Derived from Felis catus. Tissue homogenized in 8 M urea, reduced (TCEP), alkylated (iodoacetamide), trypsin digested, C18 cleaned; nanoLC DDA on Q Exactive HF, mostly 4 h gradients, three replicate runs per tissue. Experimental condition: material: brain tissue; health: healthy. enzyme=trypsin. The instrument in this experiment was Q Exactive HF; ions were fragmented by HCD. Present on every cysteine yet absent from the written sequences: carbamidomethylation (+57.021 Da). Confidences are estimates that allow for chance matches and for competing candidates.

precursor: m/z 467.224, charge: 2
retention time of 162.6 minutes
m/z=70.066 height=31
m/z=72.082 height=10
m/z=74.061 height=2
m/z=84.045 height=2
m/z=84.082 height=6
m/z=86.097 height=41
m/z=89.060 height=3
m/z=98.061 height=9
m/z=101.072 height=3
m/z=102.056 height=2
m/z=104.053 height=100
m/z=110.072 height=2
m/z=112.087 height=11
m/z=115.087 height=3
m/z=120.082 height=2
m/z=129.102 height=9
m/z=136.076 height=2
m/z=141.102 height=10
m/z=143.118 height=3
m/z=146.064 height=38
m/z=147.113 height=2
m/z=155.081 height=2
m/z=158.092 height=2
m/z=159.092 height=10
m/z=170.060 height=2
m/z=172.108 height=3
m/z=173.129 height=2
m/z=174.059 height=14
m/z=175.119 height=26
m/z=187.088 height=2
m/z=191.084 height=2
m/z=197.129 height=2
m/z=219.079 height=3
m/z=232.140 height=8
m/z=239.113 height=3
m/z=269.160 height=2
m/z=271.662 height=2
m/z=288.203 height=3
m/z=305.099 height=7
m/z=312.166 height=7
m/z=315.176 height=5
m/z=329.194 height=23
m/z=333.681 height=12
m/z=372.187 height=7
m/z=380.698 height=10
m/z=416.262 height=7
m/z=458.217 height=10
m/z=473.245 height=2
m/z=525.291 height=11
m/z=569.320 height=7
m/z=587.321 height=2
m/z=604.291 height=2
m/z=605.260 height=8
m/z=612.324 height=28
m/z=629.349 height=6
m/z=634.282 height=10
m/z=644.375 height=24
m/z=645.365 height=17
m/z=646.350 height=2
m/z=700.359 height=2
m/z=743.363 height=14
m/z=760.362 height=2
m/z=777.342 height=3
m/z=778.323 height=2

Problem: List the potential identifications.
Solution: (+42.01)-MMSGRPGR
Probability correct: 0.99

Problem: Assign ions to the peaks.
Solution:
175.119: y1
232.140: y2
329.194: y3
271.662: y5++
629.349: y6
315.176: y6++
380.698: y7++
174.059: b1
305.099: b2
605.260: b5
158.092: y1-NH3
312.166: y3-NH3
525.291: y5-NH3
612.324: y6-NH3
743.363: y7-NH3
372.187: y7-NH3++
146.064: a1
458.217: parent-H2O++
155.081: internal PG
191.084: internal MS-CO
219.079: internal MS
70.066: immonium P
104.053: immonium M
112.087: immonium R-NH3

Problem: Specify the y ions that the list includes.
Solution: y1, y2, y3, y5, y6 and y7.

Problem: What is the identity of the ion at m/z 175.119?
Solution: Identity of m/z 175.119: y1 - the last residue (R), charge 1+.

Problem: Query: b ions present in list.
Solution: b1, b2 and b5.